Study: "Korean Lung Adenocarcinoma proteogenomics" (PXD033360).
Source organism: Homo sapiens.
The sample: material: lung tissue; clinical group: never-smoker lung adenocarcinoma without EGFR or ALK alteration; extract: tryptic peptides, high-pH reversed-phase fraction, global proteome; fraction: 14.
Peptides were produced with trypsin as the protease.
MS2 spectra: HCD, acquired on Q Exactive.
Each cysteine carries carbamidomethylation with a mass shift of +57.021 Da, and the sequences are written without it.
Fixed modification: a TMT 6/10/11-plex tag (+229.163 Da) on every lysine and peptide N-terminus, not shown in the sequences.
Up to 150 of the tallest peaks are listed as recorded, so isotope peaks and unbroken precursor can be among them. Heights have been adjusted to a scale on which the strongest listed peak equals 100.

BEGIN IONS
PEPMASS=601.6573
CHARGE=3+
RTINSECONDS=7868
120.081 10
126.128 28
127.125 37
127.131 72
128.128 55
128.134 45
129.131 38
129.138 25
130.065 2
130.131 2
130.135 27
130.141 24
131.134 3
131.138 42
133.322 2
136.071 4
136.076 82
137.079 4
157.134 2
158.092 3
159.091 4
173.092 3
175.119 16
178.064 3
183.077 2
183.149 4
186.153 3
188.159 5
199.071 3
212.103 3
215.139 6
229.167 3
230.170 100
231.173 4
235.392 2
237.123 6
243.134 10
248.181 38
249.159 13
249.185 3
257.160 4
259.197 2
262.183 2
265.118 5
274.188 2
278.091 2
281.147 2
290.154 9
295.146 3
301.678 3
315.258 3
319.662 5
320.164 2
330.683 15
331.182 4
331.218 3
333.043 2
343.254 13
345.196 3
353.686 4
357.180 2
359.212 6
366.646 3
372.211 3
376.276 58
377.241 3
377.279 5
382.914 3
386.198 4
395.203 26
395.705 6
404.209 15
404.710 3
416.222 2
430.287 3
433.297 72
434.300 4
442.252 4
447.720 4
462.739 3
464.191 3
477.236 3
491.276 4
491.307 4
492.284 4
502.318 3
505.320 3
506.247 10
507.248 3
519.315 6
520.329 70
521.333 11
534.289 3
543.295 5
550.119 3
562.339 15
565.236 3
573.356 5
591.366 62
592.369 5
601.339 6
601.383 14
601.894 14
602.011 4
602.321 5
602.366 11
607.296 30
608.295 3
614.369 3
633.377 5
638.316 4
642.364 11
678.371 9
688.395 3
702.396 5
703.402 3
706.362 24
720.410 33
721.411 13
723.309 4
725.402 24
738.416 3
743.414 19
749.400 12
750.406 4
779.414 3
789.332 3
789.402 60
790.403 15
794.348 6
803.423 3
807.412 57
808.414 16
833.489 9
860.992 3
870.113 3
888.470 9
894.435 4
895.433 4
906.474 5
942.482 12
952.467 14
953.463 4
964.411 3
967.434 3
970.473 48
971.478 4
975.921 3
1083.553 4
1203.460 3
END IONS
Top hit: EM(+15.99)TVTYIEASGK (confidence 99%)
Chemical formula: C73[13C]8H133N15[15N]2O26S
Monoisotopic mass: 1801.9537 Da
Precursor error: -2.0 ppm
Intensity explained: 73%
Bond coverage: 11 of 11
Protein: Tartrate-resistant acid phosphatase type 5 (ACP5, P13686)
Location: 301-312
Neutral mass: 1801.950 Da
Order not shown by the fragments: none
Fragment annotation:
mz,ion
230.170,cleaved tag
136.076,imm. Y
433.297,y2
127.131,reporter
520.329,y3
591.366,y4
789.402,b5-18
376.276,y1
807.412,b5
128.128,reporter
970.473,b6
128.134,reporter
131.138,reporter
129.131,reporter
127.125,reporter
720.410,y5
607.296,b3
126.128,reporter
130.135,reporter
129.138,reporter
706.362,b4
130.141,reporter
743.414,b5-64
808.414,b5 M+1
790.403,b5-18 M+1
952.467,b6-18
721.411,y5 M+1
942.482,a6
521.333,y3 M+1
642.364,b4-64
506.247,b2
243.134,int. IE
833.489,y6
678.371,a4
359.212,b1
237.123,int. TY-28
215.139,int. IE-28
573.356,y4-18
906.474,b6-64
702.396,y5-18
377.279,y1 M+1
543.295,b3-64
265.118,int. TY
592.369,y4 M+1
442.252,b2-64
231.173,cleaved tag M+1
137.079,imm. Y M+1
971.478,b6 M+1
1083.553,b7
434.300,y2 M+1
953.463,b6-18 M+1
779.414,a5
507.248,int. TYIE
331.218,a1
608.295,b3 M+1
477.236,int. YIEA
703.402,y5-18 M+1
131.134,reporter
502.318,y3-18
130.131,reporter